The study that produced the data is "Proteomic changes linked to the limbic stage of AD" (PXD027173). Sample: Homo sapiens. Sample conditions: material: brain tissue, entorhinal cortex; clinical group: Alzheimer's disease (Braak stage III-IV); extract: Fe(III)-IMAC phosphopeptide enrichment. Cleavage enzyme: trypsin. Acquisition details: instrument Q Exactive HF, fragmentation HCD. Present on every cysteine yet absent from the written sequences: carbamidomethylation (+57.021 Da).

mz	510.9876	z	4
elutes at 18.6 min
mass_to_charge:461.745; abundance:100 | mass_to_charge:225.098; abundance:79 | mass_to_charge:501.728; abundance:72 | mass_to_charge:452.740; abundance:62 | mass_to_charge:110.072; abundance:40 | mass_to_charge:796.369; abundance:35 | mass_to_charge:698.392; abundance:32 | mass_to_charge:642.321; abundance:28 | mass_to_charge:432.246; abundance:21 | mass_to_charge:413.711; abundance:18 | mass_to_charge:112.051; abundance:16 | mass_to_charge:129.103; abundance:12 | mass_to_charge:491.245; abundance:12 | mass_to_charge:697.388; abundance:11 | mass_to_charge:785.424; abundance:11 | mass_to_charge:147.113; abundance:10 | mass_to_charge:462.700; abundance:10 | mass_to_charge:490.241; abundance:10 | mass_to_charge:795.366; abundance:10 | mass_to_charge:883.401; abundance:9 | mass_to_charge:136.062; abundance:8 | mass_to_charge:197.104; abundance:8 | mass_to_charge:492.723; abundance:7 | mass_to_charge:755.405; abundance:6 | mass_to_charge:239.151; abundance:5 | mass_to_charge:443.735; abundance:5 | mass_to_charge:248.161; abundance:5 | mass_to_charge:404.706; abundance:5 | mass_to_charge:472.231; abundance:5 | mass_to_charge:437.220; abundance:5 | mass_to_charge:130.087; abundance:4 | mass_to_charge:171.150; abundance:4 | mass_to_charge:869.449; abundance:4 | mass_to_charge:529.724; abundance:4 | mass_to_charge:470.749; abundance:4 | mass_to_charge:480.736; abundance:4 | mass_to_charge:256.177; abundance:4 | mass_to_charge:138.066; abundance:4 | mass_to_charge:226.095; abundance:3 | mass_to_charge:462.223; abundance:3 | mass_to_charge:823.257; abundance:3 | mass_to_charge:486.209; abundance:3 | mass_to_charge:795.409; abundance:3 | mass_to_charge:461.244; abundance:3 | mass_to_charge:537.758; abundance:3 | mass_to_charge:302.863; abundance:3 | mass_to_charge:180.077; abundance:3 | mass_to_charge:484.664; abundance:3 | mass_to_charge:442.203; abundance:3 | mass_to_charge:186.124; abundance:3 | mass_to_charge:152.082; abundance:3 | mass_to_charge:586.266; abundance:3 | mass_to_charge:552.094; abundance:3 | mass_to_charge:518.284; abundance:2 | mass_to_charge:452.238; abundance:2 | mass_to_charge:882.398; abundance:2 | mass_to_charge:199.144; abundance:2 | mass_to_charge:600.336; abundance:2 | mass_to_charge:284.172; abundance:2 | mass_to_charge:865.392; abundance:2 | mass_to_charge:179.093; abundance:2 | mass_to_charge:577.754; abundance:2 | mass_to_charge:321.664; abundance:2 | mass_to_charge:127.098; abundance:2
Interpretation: VRPSSDLNNSTGQS(+79.97)PHHK (prob. 85%); or VRPSSDLNNST(+79.97)GQSPHHK (prob. 10%)
The peaks do not settle the modification site.
Mods: phosphorylation on S14
Molecular formula: C80H130N29O32P
Calculated mass: 2039.9174 Da
Explained intensity: 19%
Cleavages seen: 9 of 17
Source protein: MAP/microtubule affinity-regulating kinase 3 (MARK3, P27448)
Residues: 387-404
Matched peaks under the best match:
Imm-H: 110.072
y1-H2O: 129.103
y1-NH3: 130.087
y1: 147.113
b2-NH3: 239.151
b2: 256.177
y2: 284.172
b6++: 321.664
y8-H3PO4++: 437.220
y9-H3PO4++: 480.736
y8++: 486.209
y4: 518.284
y9++: 529.724
y10-H3PO4++: 537.758
b6: 642.321
b7: 755.405
b8: 869.449